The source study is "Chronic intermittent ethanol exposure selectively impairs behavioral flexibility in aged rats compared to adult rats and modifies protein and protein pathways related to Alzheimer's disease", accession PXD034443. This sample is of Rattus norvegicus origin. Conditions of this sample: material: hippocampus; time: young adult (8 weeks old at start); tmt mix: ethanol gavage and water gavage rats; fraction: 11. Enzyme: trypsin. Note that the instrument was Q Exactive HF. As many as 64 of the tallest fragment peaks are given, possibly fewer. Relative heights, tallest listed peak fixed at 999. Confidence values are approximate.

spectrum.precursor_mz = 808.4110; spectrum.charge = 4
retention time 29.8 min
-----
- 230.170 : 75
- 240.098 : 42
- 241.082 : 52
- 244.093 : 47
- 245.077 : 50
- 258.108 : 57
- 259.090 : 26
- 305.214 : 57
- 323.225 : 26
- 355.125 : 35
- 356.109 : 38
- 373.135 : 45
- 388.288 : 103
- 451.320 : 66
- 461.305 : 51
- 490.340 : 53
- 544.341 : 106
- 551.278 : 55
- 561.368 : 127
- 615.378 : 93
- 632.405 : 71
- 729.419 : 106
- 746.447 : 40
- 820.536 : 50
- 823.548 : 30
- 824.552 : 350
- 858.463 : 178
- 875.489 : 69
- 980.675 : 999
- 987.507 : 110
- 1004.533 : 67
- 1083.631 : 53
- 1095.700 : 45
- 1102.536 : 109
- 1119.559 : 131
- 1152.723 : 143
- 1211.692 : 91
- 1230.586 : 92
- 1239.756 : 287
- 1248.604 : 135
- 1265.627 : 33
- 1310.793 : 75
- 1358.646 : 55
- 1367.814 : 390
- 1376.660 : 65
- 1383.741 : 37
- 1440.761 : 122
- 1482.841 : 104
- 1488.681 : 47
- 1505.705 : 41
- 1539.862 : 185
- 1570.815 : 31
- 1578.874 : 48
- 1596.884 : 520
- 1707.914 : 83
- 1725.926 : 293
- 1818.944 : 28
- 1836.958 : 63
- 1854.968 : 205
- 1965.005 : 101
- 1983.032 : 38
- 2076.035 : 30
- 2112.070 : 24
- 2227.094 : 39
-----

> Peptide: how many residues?
The peptide has 22 residues.

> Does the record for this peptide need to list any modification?
Yes, a TMTpro tag on K2, a TMTpro tag on K21 and a TMTpro tag on K22.

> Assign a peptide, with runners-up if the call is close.
1) QK[TMTpro]ANEEDEQEEGGDGASGDPK[TMTpro]K[TMTpro]	confident, 99%

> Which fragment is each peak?
* 451.320 = y1
* 980.675 = y3
* 1095.700 = y4
* 1152.723 = y5
* 1239.756 = y6
* 1310.793 = y7
* 1367.814 = y8
* 1482.841 = y9
* 1539.862 = y10
* 1596.884 = y11
* 1725.926 = y12
* 1854.968 = y13
* 1983.032 = y14
* 2112.070 = y15
* 2227.094 = y16
* 561.368 = b2
* 632.405 = b3
* 746.447 = b4
* 875.489 = b5
* 1004.533 = b6
* 1119.559 = b7
* 1248.604 = b8
* 1376.660 = b9
* 1505.705 = b10
* 1578.874 = y11-H2O
* 1707.914 = y12-H2O
* 1836.958 = y13-H2O
* 1965.005 = y14-H2O
* 544.341 = b2-NH3
* 615.378 = b3-NH3
* 729.419 = b4-NH3
* 858.463 = b5-NH3
* 987.507 = b6-NH3
* 1102.536 = b7-NH3
* 551.278 = b7-H2O(2+)
* 1230.586 = b8-H2O
* 1358.646 = b9-H2O
* 1488.681 = b10-NH3
* 240.098 = internal-EQ-H2O
* 241.082 = internal-EE-H2O
* 244.093 = internal-NE
* 245.077 = internal-ED
* 258.108 = internal-EQ
* 259.090 = internal-EE
* 355.125 = internal-NEE-H2O
* 373.135 = internal-NEE
* 305.214 = tag ion

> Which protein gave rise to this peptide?
28 kDa heat- and acid-stable phosphoprotein (Pdap1, Q62785), residues 32 to 53.

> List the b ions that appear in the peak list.
b2, b3, b4, b5, b6, b7, b8, b9 and b10.

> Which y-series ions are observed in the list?
y1, y3, y4, y5, y6, y7, y8, y9, y10, y11, y12, y13, y14, y15 and y16.

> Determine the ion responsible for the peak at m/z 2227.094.
At m/z 2227.094 the ion is y16, which denotes the last 16 residues (DEQEEGGDGASGDPKK), charge 1+.